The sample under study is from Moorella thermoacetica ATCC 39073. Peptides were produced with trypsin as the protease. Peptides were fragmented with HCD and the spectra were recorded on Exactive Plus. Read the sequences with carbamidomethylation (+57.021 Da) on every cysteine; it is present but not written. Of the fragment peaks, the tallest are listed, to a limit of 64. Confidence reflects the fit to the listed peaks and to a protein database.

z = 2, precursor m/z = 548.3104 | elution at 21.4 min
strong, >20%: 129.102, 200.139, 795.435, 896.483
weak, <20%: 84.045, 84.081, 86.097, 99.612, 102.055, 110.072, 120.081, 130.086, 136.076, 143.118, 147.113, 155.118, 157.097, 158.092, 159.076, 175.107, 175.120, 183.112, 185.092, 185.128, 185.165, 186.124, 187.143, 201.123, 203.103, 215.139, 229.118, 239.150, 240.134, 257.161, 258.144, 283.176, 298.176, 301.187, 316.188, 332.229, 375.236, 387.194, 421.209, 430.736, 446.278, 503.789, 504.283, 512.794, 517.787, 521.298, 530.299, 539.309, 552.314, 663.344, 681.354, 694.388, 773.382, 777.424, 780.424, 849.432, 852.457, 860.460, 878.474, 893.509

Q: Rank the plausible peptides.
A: AKTTFTATVR
ID confidence: 99%
Also possible: -

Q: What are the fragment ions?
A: K-NH3 immonium (84.081) | F immonium (120.081) | y1-NH3 (158.092) | y1 (175.120) | b2-NH3 (183.112) | b2 (200.139) | y2-NH3 (257.161) | b3-H2O (283.176) | b3 (301.187) | y3 (375.236) | int TFTA (421.209) | y9-H2O++ (503.789) | y9-NH3++ (504.283) | y9++ (512.794) | precursor-H2O++ (539.309) | y6 (694.388) | y7-H2O (777.424) | y7 (795.435) | y8-H2O (878.474) | y8 (896.483)

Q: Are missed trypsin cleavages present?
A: The enzyme failed to cut after K2, giving a count of 1.

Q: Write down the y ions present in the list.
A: y1, y3, y6, y7, y8 and y9.

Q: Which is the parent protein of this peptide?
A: OsmC-like protein (Moth_1892, Q2RH97), residues 2 to 11 (other genes whose proteins hold it: 1).

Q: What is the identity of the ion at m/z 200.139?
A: m/z 200.139 represents b2, namely the first 2 residues (AK), charge 1+.